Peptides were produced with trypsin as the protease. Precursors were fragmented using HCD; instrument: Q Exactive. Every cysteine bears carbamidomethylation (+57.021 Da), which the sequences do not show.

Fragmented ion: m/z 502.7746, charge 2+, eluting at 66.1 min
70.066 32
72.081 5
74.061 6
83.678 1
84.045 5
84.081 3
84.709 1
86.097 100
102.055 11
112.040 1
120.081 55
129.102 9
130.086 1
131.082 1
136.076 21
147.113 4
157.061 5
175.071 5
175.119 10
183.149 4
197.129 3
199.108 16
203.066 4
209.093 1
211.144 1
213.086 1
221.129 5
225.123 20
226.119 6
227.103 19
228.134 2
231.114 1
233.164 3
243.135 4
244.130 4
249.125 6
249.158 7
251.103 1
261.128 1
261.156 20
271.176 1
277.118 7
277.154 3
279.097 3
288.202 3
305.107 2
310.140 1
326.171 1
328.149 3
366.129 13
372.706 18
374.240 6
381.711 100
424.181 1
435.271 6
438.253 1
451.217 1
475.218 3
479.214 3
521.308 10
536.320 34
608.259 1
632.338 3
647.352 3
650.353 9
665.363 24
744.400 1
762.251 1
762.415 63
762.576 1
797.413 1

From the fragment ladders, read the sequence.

A precursor at m/z 502.7746 with charge 2+ means a neutral mass of 1003.535 Da.

y ions read from the C-terminal end; the starting point is water plus a proton (19.018):
y1 175.119: +156.101 = R
y2 288.202: +113.083 = L/I
y3 435.271: +147.069 = F
y4 536.320: +101.049 = T
y5 665.363: +129.043 = E
y6 762.415: +97.052 = P
Taking the last y ion from MH+ leaves 242.13 = a gap consistent with E + L/I, or K + N

Sequence with mass gaps: (242.13 Da)PETFLR. Any L could be I.

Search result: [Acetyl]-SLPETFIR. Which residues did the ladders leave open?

Gap 242.13 -> [Acetyl]-SL (242.127)
Its calculated mass is 1003.534 Da, and the precursor gives 1003.535.

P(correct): 0.99
Labelled peaks: 70.066 immonium P | 74.061 immonium T | 84.045 immonium E-H2O | 86.097 immonium L/I | 102.055 a1+ | 120.081 immonium F | 175.119 y1+ | 183.149 internal-LP-CO | 199.108 internal-PE-CO | 209.093 internal-PE-H2O | 211.144 internal-LP | 221.129 internal-TF-CO | 225.123 b2-H2O+ | 227.103 internal-PE | 231.114 internal-TF-H2O | 243.135 b2+ | 249.125 internal-TF | 271.176 y2-NH3+ | 288.202 y2+ | 310.140 internal-PET-H2O | 328.149 internal-PET | 372.706 y6-H2O++ | 381.711 y6++ | 435.271 y3+ | 438.253 y7++ | 451.217 b4-H2O+ | 475.218 internal-PETF | 536.320 y4+ | 647.352 y5-H2O+ | 665.363 y5+ | 744.400 y6-H2O+ | 762.415 y6+